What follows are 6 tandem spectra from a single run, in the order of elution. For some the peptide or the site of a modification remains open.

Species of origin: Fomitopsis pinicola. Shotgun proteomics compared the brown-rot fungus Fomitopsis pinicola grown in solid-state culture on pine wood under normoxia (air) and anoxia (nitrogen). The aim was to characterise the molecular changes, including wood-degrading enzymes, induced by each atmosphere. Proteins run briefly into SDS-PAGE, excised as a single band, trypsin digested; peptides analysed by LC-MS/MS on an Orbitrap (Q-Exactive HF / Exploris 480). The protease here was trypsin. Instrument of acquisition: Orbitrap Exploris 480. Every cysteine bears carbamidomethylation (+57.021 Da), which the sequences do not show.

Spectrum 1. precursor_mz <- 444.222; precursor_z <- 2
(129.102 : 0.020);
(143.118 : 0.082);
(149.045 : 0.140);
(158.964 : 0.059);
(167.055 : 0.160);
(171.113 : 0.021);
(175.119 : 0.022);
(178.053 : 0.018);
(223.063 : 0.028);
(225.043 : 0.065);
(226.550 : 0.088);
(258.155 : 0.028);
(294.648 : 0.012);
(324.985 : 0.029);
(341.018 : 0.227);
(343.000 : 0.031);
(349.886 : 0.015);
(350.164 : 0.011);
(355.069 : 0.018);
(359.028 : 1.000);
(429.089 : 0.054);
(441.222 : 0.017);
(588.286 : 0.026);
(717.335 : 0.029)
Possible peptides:
#1 GLEFHER [90%]
Bonds covered: 4 of 6
Observed mass: 886.429 Da
Assignments: {"a2": 143.118, "b2": 171.113, "y1": 175.119, "y4^2": 294.648, "y5-H2O^2": 350.164, "y3": 441.222, "y4": 588.286, "y5": 717.335}

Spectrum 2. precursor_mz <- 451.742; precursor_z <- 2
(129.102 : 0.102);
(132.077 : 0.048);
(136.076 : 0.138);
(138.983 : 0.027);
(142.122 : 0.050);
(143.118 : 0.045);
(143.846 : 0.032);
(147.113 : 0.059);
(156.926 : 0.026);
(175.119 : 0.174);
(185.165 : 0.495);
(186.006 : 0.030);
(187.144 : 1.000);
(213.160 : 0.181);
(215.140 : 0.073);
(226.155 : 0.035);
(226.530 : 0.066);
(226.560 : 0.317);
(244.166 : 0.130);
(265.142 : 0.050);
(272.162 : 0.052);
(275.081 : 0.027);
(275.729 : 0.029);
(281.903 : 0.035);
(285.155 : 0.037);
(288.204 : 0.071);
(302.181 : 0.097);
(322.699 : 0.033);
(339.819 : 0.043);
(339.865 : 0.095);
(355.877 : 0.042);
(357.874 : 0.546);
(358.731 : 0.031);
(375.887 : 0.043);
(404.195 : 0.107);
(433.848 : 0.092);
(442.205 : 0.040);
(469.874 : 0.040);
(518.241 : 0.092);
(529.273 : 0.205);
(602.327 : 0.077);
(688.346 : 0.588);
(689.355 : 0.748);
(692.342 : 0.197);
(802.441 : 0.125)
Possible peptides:
#1 TIGINCPK [99%]
Bonds covered: 6 of 7
Observed mass: 901.469 Da
Assignments: {"y1-H2O": 129.102, "y1": 147.113, "a2": 187.144, "b2": 215.140, "y2-H2O": 226.155, "y2": 244.166, "b3": 272.162, "int GIN": 285.155, "y3": 404.195, "y4": 518.241, "y6": 688.346}

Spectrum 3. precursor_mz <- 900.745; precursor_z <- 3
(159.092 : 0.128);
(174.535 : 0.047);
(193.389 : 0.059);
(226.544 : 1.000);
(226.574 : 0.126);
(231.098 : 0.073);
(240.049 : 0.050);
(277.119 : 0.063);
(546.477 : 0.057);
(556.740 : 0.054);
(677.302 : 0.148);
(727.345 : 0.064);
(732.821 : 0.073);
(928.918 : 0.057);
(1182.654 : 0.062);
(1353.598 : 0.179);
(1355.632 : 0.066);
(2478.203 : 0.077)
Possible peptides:
#1 TEWEQGIFEVQPGDEDIHTANER [60%]
#2 another sequence or form [40%]
Observed mass: 2699.213 Da
Assignments: {"imm. W": 159.092, "b2": 231.098, "y12^2": 677.302, "y6": 727.345, "y13-NH3^2": 732.821, "y16^2": 928.918, "y12": 1353.598}

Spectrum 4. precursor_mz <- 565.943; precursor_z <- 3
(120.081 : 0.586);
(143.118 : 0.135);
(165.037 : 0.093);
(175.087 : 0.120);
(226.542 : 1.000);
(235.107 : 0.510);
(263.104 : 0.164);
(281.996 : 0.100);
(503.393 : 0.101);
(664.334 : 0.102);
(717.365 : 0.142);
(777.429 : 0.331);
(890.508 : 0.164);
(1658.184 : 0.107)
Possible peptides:
#1 DFDFSGHILNEFVR [90%]
Bonds covered: 4 of 13
Observed mass: 1694.807 Da
Assignments: {"imm. F": 120.081, "a2": 235.107, "b2": 263.104, "y5": 664.334, "y12^2": 717.365, "y6": 777.429, "y7": 890.508}

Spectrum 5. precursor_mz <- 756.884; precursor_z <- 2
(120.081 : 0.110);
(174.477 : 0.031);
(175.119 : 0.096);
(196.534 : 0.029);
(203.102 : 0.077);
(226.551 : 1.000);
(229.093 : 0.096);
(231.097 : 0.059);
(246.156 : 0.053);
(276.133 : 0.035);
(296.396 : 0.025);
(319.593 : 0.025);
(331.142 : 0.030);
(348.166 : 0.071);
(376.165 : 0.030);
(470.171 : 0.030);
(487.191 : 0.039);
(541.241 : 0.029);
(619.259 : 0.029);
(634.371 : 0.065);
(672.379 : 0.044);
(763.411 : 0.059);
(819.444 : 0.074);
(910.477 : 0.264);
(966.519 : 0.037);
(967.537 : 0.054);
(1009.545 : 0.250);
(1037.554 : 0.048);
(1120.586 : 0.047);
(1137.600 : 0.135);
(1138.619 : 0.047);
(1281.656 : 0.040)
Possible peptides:
#1 GGNFQVFEQFLAR [99%]
Bonds covered: 8 of 12
Observed mass: 1511.753 Da
Assignments: {"imm. F": 120.081, "y1": 175.119, "b3": 229.093, "y2": 246.156, "int FQ": 276.133, "a4": 348.166, "b4": 376.165, "b5-NH3": 487.191, "y5": 634.371, "y6": 763.411, "y7": 910.477, "y8": 1009.545, "y9-NH3": 1120.586, "y9": 1137.600}

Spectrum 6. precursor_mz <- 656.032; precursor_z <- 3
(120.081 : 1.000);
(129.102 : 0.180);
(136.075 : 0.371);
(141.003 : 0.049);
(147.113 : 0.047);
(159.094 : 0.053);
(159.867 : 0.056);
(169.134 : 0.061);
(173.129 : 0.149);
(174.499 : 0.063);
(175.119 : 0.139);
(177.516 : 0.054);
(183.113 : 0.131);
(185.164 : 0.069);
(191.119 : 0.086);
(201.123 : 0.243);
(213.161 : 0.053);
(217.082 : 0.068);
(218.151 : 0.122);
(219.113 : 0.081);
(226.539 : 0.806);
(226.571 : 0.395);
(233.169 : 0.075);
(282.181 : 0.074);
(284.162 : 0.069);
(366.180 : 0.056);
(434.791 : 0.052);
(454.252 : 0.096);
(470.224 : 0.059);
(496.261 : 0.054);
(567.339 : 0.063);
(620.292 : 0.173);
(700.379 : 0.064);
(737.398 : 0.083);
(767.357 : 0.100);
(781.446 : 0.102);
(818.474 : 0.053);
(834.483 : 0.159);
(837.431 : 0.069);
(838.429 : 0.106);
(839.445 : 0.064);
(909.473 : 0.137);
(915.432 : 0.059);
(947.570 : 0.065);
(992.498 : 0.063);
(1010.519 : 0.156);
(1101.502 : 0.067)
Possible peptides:
#1 AFFAPVASDILTAQVIFR [90%]
Bonds covered: 5 of 17
Observed mass: 1965.074 Da
Assignments: {"imm. F": 120.081, "y1": 175.119, "a2": 191.119, "b2": 219.113, "b3": 366.180, "int PVASD": 470.224, "y7": 834.483, "y8": 947.570}